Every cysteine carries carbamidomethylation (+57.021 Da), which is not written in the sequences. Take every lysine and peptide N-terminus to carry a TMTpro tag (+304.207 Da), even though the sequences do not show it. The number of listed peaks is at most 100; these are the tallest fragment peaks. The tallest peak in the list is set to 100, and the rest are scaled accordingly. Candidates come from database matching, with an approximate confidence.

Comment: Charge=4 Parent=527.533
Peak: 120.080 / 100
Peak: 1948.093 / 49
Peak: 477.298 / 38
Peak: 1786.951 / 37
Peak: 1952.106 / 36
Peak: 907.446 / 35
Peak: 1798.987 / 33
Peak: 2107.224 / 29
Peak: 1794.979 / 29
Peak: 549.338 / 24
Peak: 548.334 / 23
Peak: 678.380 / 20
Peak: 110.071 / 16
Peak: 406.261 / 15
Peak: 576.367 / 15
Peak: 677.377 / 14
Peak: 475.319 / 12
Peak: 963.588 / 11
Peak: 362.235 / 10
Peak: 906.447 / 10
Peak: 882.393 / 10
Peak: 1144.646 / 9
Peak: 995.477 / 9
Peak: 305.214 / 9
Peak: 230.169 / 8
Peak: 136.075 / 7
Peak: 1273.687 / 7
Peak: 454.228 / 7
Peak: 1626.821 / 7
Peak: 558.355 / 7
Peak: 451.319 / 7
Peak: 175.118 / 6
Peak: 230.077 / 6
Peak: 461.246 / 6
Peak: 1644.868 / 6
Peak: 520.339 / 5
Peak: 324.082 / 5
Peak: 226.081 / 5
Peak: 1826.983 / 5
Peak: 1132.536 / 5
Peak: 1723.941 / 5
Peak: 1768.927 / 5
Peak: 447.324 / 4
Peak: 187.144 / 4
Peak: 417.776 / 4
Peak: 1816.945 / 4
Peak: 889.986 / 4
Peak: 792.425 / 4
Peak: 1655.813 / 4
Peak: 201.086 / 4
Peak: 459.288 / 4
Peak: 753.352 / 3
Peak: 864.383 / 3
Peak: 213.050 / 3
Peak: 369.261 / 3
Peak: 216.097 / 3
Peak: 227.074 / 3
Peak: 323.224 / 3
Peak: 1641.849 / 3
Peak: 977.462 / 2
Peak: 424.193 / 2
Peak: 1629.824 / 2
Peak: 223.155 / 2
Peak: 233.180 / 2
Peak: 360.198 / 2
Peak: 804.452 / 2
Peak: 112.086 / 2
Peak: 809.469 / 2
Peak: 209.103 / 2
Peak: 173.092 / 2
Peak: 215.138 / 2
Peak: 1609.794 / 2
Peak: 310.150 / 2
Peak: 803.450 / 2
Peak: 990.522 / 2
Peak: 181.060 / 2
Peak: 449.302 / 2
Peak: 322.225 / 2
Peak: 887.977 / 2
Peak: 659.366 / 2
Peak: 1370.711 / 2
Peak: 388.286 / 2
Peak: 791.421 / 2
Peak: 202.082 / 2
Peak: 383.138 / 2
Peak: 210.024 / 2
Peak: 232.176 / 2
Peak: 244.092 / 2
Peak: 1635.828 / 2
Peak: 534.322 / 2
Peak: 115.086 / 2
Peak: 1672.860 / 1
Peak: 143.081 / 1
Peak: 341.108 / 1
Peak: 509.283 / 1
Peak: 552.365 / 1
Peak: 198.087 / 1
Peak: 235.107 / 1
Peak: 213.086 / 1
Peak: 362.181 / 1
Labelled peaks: y1 +R 175.118, y3 +AN 360.198, y4 +T 461.246, y6 +YE 753.352, y7 +E 882.393, y8 +I 995.477, y9 +H 1132.536, b1 +G 362.235, b2 +I 475.319, b3 +T 576.367, y7-H2O 864.383, y8-H2O 977.462, b3-H2O 558.355, a2 447.324, Imm-H 110.071, Imm-R-NH3 112.086, Imm-Y 136.075, tag ion 305.214
Peptide candidates: {"GITINTAHIEYETANR": "very likely"}
Mods: only the fixed ones | Molecular formula: C85[13C]7H148N24[15N]2O30 | Calculated monoisotopic mass: 2106.1030 Da | Matched intensity: 16% | Bond coverage: 10 of 15 | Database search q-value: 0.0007

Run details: Cleaved with trypsin. These spectra were measured on Orbitrap Exploris 480. Processing: isotope clusters collapsed and converted to charge 1; other peaks left as measured.